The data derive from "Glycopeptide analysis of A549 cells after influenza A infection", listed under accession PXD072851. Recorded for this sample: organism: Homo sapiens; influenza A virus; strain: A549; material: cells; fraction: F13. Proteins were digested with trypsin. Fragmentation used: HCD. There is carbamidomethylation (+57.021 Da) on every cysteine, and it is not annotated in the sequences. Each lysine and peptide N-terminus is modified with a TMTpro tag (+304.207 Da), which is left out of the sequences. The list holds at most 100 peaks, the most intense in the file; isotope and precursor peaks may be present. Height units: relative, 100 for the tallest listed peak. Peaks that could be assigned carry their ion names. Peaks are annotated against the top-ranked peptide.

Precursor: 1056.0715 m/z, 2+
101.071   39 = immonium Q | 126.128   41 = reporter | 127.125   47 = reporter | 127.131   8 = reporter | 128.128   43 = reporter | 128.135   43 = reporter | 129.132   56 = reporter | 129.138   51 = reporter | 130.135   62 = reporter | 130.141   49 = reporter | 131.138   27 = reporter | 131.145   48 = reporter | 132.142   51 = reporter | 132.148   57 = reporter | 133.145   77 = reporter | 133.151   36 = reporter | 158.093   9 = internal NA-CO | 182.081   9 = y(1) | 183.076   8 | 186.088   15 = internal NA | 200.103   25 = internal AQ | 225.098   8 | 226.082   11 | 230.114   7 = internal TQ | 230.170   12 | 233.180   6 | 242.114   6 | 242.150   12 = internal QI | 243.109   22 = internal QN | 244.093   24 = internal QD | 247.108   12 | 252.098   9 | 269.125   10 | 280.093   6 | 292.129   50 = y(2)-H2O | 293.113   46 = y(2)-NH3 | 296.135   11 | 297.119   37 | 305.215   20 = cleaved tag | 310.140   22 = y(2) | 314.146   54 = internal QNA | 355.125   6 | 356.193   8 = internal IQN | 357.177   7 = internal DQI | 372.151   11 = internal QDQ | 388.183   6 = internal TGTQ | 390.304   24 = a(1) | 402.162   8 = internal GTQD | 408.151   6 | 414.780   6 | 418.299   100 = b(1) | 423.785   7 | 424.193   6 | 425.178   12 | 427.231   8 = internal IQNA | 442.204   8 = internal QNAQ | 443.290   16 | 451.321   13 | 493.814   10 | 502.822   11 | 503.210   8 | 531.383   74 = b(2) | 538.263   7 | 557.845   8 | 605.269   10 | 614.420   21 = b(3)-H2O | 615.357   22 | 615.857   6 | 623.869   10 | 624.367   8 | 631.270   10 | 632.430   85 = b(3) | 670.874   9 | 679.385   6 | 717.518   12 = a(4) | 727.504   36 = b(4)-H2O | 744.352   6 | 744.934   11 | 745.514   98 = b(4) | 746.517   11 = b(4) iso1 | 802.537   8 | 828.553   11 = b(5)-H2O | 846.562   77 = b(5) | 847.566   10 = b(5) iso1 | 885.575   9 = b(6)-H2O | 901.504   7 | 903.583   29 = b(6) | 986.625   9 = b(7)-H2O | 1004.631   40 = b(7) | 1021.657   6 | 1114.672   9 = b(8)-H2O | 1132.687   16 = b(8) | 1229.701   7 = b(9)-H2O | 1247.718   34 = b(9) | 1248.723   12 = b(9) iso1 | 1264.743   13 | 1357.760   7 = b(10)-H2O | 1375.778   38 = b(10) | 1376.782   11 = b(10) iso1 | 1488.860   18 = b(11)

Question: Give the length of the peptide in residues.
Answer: 16 residues in total.

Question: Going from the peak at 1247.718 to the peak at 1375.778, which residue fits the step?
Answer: They sit 128.060 apart, and that matches glutamine (Q) (residue mass 128.059).

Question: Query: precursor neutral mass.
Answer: With 1.00728 as the proton mass, (m/z − 1.00728) × 2 = 2110.128 Da.

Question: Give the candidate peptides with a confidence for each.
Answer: {"IITITGTQDQIQNAQY": "99%"}